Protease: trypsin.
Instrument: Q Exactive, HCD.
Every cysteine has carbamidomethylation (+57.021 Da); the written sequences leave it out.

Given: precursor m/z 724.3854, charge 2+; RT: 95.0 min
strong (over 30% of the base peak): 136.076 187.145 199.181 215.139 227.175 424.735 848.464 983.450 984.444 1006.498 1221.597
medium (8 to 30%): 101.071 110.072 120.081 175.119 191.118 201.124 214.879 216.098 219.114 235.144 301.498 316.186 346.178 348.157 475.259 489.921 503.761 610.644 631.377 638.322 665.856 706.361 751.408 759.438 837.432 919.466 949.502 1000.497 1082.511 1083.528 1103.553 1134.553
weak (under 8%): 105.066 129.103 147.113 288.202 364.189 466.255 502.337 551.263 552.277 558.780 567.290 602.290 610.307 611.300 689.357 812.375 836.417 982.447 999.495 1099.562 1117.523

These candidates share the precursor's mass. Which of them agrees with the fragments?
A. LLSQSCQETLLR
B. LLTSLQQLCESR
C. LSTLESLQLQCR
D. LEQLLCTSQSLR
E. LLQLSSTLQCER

Answer: A
b and y ions matched: 12 for A, 4 for B, 2 for C, 2 for D and 4 for E.

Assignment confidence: 99%
Matched peaks: 101.071 = imm Q, 175.119 = y1, 199.181 = a2, 227.175 = b2, 288.202 = y2, 502.337 = y4, 503.761 = y8^2, 558.780 = y9-H2O^2, 602.290 = y10-H2O^2, 611.300 = y10^2, 631.377 = y5, 759.438 = y6, 919.466 = y7, 1006.498 = y8, 1117.523 = y9-NH3, 1134.553 = y9, 1221.597 = y10